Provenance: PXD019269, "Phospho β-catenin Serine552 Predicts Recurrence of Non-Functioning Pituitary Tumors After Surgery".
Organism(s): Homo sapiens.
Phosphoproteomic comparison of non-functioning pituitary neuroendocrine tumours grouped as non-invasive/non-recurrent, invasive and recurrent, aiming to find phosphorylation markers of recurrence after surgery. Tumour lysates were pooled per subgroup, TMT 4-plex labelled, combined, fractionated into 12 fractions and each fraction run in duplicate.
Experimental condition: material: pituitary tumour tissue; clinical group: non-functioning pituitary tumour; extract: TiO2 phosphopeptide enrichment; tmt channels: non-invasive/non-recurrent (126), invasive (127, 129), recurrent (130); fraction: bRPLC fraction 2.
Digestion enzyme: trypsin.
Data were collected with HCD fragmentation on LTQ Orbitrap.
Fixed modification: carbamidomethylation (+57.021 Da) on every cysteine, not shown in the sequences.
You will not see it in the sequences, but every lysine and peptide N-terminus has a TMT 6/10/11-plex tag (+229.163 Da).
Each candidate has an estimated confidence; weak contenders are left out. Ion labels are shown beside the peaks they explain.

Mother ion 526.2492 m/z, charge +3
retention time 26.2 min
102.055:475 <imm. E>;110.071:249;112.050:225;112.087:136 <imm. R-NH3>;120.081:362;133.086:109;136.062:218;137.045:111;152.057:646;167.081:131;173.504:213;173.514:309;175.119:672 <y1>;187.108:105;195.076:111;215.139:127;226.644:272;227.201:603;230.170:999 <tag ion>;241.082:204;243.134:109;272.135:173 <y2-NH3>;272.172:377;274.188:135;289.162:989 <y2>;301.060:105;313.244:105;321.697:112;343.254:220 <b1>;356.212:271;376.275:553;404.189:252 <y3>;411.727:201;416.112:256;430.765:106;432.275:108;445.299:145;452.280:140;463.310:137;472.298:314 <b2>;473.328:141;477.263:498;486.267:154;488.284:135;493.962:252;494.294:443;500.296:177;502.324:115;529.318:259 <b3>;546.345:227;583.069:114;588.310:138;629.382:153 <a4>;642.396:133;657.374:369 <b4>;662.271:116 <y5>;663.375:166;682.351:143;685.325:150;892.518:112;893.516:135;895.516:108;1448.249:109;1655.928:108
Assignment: LEGQEEEEDNR
Match confidence: 99%
Modified residues: only the fixed ones; Monoisotopic mass: 1575.7215 Da; Backbone bonds with an ion: 8 of 10; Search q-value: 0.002; Protein match: Chromogranin-A (CHGA, P10645); Position in protein: 358-368; Taxon: Homo sapiens; Precursor neutral mass: 1575.726 Da